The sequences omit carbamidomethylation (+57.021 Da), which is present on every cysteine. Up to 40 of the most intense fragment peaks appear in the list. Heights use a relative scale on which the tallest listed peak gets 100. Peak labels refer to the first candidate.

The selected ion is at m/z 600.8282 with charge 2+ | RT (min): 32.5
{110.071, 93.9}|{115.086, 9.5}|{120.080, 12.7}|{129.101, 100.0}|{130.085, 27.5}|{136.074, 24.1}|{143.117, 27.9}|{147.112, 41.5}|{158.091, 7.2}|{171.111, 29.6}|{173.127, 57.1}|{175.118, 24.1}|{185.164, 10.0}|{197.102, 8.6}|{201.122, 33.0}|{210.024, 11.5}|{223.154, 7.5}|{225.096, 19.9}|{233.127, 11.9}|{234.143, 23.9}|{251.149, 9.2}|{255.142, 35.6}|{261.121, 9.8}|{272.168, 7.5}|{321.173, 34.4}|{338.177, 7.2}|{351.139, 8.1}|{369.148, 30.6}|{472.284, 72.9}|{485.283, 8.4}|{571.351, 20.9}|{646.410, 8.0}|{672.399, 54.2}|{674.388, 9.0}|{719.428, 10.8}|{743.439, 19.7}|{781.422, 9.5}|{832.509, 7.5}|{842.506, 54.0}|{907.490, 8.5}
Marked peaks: 147.112 -> y1; 234.143 -> y2; 321.173 -> y3; 719.428 -> y7; 832.509 -> y8; 485.283 -> y9++; 369.148 -> b3; 781.422 -> b7; 129.101 -> y1-H2O; 130.085 -> y1-NH3; 251.149 -> y5-H2O++; 351.139 -> b3-H2O; 338.177 -> int(SHI); 110.071 -> immonium H
Shortlist:
1. [Carbamyl]-TSHITVVVSSK | moderate, 75%
Precursor neutral mass: 1199.642 Da

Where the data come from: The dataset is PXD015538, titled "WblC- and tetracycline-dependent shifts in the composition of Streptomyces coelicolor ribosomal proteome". The sample was prepared from Streptomyces coelicolor A3(2). Sample conditions: strain: A3(2); material: 70S ribosome fraction; genotype: wblC deletion mutant; treatment: tetracycline; dose: 0.25 µg/ml; time: 2 h. The digesting enzyme was trypsin. Measured on Q Exactive (HCD).